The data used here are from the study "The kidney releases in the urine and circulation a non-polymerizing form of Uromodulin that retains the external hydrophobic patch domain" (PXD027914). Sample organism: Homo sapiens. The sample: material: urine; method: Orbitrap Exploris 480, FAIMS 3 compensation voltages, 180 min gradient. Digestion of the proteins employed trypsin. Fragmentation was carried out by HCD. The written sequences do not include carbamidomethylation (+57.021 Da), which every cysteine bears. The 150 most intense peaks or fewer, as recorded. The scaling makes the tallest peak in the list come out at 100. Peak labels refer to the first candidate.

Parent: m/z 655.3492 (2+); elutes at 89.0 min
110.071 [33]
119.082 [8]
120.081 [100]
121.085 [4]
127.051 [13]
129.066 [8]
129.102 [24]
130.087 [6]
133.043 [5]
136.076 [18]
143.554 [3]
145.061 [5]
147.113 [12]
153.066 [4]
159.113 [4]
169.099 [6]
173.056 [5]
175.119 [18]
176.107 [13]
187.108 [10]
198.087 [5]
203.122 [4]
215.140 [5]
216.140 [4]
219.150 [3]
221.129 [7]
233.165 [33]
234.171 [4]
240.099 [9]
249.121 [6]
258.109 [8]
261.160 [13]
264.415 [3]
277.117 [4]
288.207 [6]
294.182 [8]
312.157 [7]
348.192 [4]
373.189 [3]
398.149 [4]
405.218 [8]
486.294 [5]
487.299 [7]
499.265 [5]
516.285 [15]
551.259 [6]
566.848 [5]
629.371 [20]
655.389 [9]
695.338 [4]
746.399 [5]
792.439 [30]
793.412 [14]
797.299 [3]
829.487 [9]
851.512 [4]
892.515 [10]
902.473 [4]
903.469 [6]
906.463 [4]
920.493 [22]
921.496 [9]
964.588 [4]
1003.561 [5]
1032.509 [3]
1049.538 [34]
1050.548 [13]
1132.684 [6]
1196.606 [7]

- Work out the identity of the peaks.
  120.081 imm(F), 121.085 imm(F) M+1, 136.076 imm(Y), 175.119 y1, 233.165 a2, 234.171 a2 M+1, 240.099 internal-EQ-H2O, 249.121 internal-FE-CO, 258.109 internal-EQ, 261.160 b2, 277.117 internal-FE, 288.207 y2, 499.265 y4-NH3, 516.285 y4, 629.371 y5, 792.439 y6, 903.469 y7-NH3, 920.493 y7, 921.496 y7 M+1, 1032.509 y8-NH3, 1049.538 y8, 1050.548 y8 M+1, 1196.606 y9

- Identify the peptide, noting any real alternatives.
  LFEQYINNLR (prob. 99%)

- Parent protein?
  Keratin, type II cytoskeletal 5 (KRT5, P13647), residues 218 to 227 (shared; other genes: 3).

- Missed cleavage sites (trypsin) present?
  Count: 0.